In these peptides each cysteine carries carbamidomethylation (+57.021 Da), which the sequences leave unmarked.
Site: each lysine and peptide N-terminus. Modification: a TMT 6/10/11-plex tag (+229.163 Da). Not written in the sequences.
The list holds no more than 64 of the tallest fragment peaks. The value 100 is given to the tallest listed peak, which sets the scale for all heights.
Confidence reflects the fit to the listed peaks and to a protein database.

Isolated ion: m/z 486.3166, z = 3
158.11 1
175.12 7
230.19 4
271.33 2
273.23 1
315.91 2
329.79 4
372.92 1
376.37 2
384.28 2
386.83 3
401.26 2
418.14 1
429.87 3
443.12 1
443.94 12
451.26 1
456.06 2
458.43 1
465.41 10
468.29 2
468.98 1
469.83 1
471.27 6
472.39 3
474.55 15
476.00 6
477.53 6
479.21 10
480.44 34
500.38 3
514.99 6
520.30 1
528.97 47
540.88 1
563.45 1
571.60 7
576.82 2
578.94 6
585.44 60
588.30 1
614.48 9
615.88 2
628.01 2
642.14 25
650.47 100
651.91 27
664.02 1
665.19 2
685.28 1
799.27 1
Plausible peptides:
* AKNNAVLLR (confidence 0.99)
Matched intensity: 48%
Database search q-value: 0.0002
Protein match: Enoyl-CoA delta isomerase 2 (ECI2, O75521)
Peaks accounted for: 175.12 [y1] | 329.79 [b2²⁺] | 384.28 [y3-NH3] | 386.83 [b3²⁺] | 443.94 [b4²⁺] | 479.21 [b5²⁺] | 480.44 [prec-H2O³⁺] | 500.38 [y4] | 528.97 [b6²⁺] | 571.60 [y5] | 578.94 [y8²⁺] | 585.44 [b7²⁺] | 642.14 [b8²⁺]

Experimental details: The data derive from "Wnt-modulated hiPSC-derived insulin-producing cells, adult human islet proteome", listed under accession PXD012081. Taxonomy: Homo sapiens. Recorded for this sample: run type: fraction series; material: hiPSC-derived pancreatic endocrine cells and adult pancreatic islets (mixed in TMT pool); extract: basic pH reversed-phase peptide fraction. Peptides were generated by digestion with trypsin. How were the spectra acquired? On Orbitrap Fusion, using CID. Fragment tolerance: 0.5 m/z.